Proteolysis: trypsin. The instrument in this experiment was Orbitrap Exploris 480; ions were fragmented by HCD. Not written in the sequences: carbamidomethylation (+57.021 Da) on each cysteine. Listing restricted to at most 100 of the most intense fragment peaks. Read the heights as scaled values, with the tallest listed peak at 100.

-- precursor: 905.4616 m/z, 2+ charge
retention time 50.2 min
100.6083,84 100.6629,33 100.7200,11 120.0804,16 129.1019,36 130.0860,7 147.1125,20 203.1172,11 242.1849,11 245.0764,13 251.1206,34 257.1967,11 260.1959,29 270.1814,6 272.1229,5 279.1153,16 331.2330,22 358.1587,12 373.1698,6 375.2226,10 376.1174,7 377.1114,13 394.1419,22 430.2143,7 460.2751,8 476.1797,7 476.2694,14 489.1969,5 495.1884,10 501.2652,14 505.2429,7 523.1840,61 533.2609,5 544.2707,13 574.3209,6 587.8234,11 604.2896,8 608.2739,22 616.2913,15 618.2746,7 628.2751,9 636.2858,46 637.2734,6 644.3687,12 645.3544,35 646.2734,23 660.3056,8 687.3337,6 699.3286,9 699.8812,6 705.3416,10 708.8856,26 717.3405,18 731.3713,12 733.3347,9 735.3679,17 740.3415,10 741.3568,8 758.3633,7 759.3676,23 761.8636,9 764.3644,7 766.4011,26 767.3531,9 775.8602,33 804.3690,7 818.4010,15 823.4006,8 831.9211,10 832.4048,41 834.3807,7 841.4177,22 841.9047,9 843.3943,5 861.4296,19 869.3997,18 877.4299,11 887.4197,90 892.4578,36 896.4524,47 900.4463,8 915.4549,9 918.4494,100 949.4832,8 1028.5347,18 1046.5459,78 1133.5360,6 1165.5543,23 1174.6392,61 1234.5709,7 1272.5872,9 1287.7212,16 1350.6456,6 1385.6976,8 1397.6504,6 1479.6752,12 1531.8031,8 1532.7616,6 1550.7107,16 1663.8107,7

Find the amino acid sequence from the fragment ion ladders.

The uncharged mass of the precursor at m/z 905.4616 (2+) is 1808.909 Da.

Stepping through the y ions from the C-terminus, beginning from water plus a proton (19.018):
y1 147.1125: +128.0947 = K
y2 260.1959: +113.0834 = L/I
y3 331.2330: +71.0371 = A
y4 460.2751: +129.0421 = E
y5 574.3209: +114.0458 = N
y6 645.3544: +71.0335 = A
y8 861.4296: +216.0752 = a gap consistent with D + T, or E + S
y9 918.4494: +57.0198 = G
y10 1046.5459: +128.0965 = K
y11 1174.6392: +128.0933 = K
y12 1287.7212: +113.0820 = L/I
y14 1531.8031: +244.0819 = a gap consistent with D + E, or M(+15.99) + P
MH+ minus the last y ion: 278.11 = a gap consistent with F + M

In the b series, reading runs from the N-terminus and begins at a proton (1.007):
b2 279.1153: +278.1080 = a gap consistent with D + Y, or F + M
b3 394.1419: +115.0266 = D
b4 523.1840: +129.0421 = E
b6 764.3644: +241.1804 = a gap consistent with K + L/I
b7 892.4578: +128.0934 = K
b8 949.4832: +57.0254 = G
b10 1165.5543: +216.0711 = a gap consistent with D + T, or E + S
b? 1479.6752: +314.1209 = a gap consistent with Q + W
b? 1550.7107: +71.0355 = A
b? 1663.8107: +113.1000 = L/I
Beyond the last b ion, up to the whole peptide (MH+, less water): 128.09 = K

From these steps alone: <278.1080>DELKKG<216.0711>ANEALK. Any L could be I.

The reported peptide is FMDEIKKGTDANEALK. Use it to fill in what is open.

- FM: calculated 278.109, observed 278.1080
- TD: calculated 216.075, observed 216.0711
The peptide's calculated mass is 1808.898 Da.

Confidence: strong
Ions assigned: 120.0804 -> Imm-F, 129.1019 -> y1-18, 130.0860 -> y1-17, 147.1125 -> y1, 242.1849 -> y2-18, 245.0764 -> internal DE, 251.1206 -> a2, 257.1967 -> internal KK, 260.1959 -> y2, 279.1153 -> b2, 331.2330 -> y3, 358.1587 -> internal DEI, 376.1174 -> internal MDE, 394.1419 -> b3, 460.2751 -> y4, 489.1969 -> internal MDEI, 495.1884 -> a4, 523.1840 -> b4, 574.3209 -> y5, 587.8234 -> y11(2+), 644.3687 -> y12(2+), 645.3544 -> y6, 699.8812 -> y13-18(2+), 708.8856 -> y13(2+), 740.3415 -> b13(2+), 764.3644 -> b6, 766.4011 -> y14(2+), 767.3531 -> b14-17(2+), 775.8602 -> b14(2+), 823.4006 -> b15-18(2+), 831.9211 -> y15(2+), 832.4048 -> b15(2+), 861.4296 -> y8, 892.4578 -> b7, 896.4524 -> p-18(2+), 900.4463 -> y9-18, 918.4494 -> y9, 949.4832 -> b8, 1028.5347 -> y10-18, 1046.5459 -> y10, 1165.5543 -> b10, 1174.6392 -> y11, 1287.7212 -> y12, 1479.6752 -> b13, 1531.8031 -> y14, 1550.7107 -> b14, 1663.8107 -> b15